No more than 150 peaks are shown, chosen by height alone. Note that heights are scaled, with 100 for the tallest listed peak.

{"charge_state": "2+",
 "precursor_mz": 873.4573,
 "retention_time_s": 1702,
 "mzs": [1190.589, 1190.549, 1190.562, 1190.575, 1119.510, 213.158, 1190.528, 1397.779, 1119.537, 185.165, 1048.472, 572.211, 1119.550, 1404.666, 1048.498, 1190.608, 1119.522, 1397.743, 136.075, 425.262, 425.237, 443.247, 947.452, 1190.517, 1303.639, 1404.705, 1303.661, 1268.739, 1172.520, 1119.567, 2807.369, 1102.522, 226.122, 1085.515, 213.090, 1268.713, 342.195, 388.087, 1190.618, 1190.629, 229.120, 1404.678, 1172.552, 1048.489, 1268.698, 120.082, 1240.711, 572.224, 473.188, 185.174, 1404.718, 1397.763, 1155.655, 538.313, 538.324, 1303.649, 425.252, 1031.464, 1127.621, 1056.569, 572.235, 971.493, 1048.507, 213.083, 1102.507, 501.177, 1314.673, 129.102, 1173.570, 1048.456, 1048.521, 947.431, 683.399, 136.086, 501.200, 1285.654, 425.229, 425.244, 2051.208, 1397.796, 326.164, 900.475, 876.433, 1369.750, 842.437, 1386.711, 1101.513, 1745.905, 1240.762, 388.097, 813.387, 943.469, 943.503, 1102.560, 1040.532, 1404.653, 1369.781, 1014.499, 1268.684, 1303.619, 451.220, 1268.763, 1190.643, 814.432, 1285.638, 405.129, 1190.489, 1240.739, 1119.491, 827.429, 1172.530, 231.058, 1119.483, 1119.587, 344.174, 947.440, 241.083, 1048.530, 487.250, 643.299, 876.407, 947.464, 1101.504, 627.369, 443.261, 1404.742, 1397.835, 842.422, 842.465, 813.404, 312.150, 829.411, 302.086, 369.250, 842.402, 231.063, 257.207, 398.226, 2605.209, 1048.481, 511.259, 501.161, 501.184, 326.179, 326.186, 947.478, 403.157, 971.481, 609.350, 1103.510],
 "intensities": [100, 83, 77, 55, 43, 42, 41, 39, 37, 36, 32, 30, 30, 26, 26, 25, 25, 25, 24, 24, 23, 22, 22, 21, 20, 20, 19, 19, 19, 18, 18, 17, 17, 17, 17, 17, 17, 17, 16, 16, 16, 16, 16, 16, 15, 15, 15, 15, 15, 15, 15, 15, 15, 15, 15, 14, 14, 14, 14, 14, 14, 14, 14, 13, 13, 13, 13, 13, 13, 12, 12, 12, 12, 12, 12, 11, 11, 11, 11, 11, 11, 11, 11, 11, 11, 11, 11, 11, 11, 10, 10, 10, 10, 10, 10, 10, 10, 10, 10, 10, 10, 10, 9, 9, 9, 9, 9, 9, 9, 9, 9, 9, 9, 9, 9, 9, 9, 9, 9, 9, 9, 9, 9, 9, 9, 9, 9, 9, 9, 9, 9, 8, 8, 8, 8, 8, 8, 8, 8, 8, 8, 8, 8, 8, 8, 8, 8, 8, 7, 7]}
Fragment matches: 876.407: y7; 947.452: y8; 1048.489: y9; 1119.522: y10; 1190.562: y11; 1303.649: y12; 1404.705: y13; 213.158: b2; 342.195: b3; 443.247: b4; 627.369: b6; 1155.655: b11; 1268.713: b12; 1397.763: b13; 1031.464: y9-NH3; 1101.513: y10-H2O; 1102.507: y10-NH3; 1172.552: y11-H2O; 1285.654: y12-H2O; 1386.711: y13-H2O; 425.237: b4-H2O; 538.324: b5-H2O; 609.350: b6-H2O; 185.165: a2; 1103.510: y10-NH3 isotope
Best candidate: LVETIAATAREIEENS (confidence 99%)
Modifications: none
Chemical formula: C73H124N20O29
Theoretical neutral mass: 1744.8843 Da
Explained intensity: 20%
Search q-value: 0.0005
Protein: Pyridoxal-dependent decarboxylase domain-containing protein 1 (PDXDC1, Q6P996)
Residues: 588-603
Precursor neutral mass: 1744.900 Da
Order taken from the database: L1-V2, R10-E11, E14-S16

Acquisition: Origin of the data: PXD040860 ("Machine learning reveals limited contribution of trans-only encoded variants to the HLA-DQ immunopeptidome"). The sample was prepared from Homo sapiens. Conditions of this sample: run type: fraction series; strain: IHW09090; material: HLA-homozygous B lymphoblastoid cells; medium: RPMI with 15% fetal bovine serum and sodium pyruvate; extract: HLA-DQ-bound peptides (SPVL3 antibody affinity eluate); fraction: RP-HPLC fraction 24. Protease digestion: not performed. Analysis was carried out on TripleTOF 5600.